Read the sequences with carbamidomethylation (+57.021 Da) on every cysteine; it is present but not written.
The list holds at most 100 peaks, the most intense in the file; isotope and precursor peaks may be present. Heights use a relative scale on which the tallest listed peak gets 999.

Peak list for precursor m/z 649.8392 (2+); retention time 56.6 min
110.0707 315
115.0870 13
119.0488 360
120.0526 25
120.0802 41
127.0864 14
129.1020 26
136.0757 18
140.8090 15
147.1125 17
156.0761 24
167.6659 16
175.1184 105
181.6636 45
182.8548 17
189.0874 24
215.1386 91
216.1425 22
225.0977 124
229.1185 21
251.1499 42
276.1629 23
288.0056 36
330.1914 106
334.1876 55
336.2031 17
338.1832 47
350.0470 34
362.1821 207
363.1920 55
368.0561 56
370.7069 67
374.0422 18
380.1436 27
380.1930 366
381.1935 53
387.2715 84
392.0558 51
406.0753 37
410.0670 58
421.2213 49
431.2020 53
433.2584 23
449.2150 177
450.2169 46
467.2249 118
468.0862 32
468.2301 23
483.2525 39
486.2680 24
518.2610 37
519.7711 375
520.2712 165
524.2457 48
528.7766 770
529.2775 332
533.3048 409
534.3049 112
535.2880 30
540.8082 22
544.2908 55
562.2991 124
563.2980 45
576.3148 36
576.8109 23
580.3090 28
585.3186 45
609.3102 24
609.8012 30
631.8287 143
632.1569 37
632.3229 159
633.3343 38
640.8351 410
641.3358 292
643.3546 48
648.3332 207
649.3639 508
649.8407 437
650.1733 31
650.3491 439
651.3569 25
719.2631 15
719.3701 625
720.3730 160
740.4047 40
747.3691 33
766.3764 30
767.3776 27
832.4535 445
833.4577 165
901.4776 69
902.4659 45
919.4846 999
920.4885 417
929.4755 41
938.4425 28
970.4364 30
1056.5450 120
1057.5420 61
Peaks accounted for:
175.12,y1
533.30,y5
719.37,y7
832.45,y8
919.48,y9
1056.55,y10
528.78,y10^2
585.32,y11^2
380.19,b3
467.22,b4
580.31,b5
766.38,b7
901.48,y9-18
902.47,y9-17
519.77,y10-18^2
576.31,y11-18^2
362.18,b3-18
449.22,b4-18
562.30,b5-18
633.33,b6-18
215.14,a2
640.84,p-18^2
649.84,p^2
189.09,int ST
225.10,int HS
251.15,int LH
338.18,int LHS
110.07,H immonium
216.14,a2+i
381.19,b3+i
450.22,b4-18+i
468.23,b4+i
520.27,y10-18^2+i
529.28,y10^2+i
534.30,y5+i
563.30,b5-18+i
576.81,y11-18^2+i
641.34,p-18^2+i
720.37,y7+i
767.38,b7+i
833.46,y8+i
920.49,y9+i
1057.54,y10+i
Peptide call: ELHSIADGLSTR
Match probability: 99%
Other contenders: none
PTMs: none
Calculated mass: 1297.6626 Da
Cleavages seen: 7 of 11
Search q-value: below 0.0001
Organism: Mycobacterium tuberculosis
Measured neutral mass: 1297.664 Da
Order not shown by the fragments: A6-D7, G8-T11

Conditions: The sample was sourced from Mycobacterium tuberculosis H37Rv. The digesting enzyme was trypsin. Measurements were performed with Orbitrap Eclipse as the instrument.